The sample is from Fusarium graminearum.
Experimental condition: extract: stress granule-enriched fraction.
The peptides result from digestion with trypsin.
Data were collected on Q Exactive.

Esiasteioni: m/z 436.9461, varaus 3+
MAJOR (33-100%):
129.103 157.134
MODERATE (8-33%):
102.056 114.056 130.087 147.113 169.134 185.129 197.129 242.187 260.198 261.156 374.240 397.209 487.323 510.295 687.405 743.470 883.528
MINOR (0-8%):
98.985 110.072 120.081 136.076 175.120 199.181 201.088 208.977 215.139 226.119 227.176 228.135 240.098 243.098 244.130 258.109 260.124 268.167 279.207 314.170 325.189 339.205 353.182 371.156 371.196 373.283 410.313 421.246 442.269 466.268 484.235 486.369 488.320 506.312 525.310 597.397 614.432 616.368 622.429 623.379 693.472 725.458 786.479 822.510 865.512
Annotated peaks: imm(E) at 102.056, y1-18 at 129.103, y1-17 at 130.087, y1 at 147.113, a2 at 157.134, b2 at 185.129, y2-17 at 244.130, y2 at 261.156, internal PVA at 268.167, internal AEL at 314.170, y3 at 374.240, internal PVAE at 397.209, y8^2 at 442.269, y4 at 487.323, y9^2 at 506.312, internal PVAEL at 510.295, y5 at 616.368, b6 at 622.429, internal PVAELL at 623.379, y6 at 687.405, b7 at 693.472, y7 at 786.479, b8 at 822.510, y8-18 at 865.512, y8 at 883.528
First choice: AILKPVAELLNK
Certainty: confident
PTMs: none
Formula: C61H109N15O16
Precursor mass error: -0.9 ppm
Intensity explained: 65%
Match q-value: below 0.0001
Taxon: Gibberella zeae
Neutral mass: 1307.816 Da